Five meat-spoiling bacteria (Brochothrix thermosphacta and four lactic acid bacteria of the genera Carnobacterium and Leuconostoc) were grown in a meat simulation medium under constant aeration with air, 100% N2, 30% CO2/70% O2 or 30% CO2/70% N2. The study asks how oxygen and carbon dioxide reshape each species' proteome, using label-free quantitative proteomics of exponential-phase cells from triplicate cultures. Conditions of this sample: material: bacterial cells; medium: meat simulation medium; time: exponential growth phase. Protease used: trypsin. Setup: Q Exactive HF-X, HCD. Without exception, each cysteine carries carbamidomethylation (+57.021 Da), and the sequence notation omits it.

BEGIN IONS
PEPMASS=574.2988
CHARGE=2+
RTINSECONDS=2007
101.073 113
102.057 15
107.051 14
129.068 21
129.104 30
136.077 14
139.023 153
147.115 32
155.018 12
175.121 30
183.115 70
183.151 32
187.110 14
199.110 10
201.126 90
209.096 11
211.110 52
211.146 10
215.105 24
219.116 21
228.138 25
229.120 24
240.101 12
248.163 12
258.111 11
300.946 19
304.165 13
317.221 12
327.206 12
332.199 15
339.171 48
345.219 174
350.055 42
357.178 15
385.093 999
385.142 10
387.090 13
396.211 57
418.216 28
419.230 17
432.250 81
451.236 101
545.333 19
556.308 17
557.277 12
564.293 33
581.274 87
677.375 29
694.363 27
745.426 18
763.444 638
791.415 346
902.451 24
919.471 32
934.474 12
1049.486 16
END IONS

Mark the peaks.
- 175.121: y1 +R
- 304.165: y2 +E
- 581.274: y4 +YN
- 694.363: y5 +I
- 791.415: y6 +P
- 396.211: y6²⁺
- 919.471: y7 +Q
- 229.120: b2 +EV
- 357.178: b3 +Q
- 902.451: y7-NH3
- 451.236: y7-H2O²⁺
- 211.110: b2-H2O
- 339.171: b3-H2O
- 102.057: a1
- 201.126: a2
- 101.073: imm. Q
- 136.077: imm. Y

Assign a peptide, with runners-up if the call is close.
EVQPIYNER
Conf.: very high